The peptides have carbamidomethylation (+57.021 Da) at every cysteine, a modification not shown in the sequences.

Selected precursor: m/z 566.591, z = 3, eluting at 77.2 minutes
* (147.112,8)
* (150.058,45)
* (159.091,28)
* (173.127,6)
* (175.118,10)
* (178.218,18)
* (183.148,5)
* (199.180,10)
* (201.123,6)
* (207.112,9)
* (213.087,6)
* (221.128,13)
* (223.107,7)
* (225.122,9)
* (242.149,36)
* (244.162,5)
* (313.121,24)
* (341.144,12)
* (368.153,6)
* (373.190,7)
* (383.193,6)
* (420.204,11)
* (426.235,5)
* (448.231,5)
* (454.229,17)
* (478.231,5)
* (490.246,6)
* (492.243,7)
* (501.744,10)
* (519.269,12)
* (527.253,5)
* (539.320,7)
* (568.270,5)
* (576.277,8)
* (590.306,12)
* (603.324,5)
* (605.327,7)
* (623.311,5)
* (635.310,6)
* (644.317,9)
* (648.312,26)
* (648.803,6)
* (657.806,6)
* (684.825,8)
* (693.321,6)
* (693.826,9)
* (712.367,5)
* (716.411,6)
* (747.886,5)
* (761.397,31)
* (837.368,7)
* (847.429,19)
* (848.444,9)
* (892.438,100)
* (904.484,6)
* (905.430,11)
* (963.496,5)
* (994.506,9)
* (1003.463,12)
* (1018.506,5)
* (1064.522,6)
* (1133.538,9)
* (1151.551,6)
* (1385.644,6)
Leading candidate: ETHKPLGDWSYAYM
Reliability: fairly high
Runners-up: none close
Molecular formula: C78H108N18O23S | Backbone bonds with an ion: 6 of 13 | Species: Homo sapiens | Measured neutral mass: 1696.751 Da
Annotated peaks:
150.058: y_1
159.091: imm. W
313.121: y_2
693.826: b_12 2+ isotope
1133.538: b_10-H2O
576.277: b_10 2+
684.825: b_12-NH3 2+
693.321: b_12 2+
1151.551: b_10
1064.522: b_9
1385.644: b_12
383.193: internal-PLGD
648.803: b_11-H2O 2+
657.806: b_11 2+
213.087: b_2-H2O
368.153: b_3

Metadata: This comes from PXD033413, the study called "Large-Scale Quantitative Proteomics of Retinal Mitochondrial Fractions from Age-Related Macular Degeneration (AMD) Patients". Source organism: Homo sapiens. Sample conditions: material: retinal pigment epithelium, organelle-enriched fraction; clinical group: early AMD (Minnesota Grading System stage 2). Proteins were digested with trypsin. Acquired on Orbitrap Fusion Lumos.